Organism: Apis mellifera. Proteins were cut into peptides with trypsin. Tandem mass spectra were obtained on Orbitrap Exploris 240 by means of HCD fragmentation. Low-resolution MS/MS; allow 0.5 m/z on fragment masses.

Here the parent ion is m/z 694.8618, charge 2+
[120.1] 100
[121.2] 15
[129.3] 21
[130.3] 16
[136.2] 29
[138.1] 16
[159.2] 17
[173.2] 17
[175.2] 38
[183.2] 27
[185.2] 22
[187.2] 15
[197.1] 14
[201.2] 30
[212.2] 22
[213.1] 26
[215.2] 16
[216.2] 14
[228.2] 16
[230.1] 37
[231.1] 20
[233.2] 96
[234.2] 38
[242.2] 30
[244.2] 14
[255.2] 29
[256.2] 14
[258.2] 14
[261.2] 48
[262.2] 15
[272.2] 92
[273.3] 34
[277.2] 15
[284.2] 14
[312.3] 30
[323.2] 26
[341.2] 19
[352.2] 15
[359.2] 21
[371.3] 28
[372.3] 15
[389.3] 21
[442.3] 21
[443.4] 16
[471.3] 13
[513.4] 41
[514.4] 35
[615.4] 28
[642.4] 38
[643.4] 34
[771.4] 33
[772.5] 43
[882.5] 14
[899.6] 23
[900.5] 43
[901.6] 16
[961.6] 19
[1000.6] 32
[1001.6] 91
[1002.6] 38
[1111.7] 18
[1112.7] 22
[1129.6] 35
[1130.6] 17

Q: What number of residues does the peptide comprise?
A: Residue count: 12.

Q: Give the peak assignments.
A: 175.2 (y1) | 233.2 (a2) | 255.2 (y2-NH3) | 261.2 (b2) | 272.2 (y2) | 371.3 (y3 or b3-H2O) | 389.3 (b3) | 442.3 (y4) | 513.4 (y5) | 642.4 (y6) | 771.4 (y7) | 882.5 (y8-NH3) | 899.6 (y8) | 1000.6 (y9)

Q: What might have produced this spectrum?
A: FLQTQEEAAVPR [99%]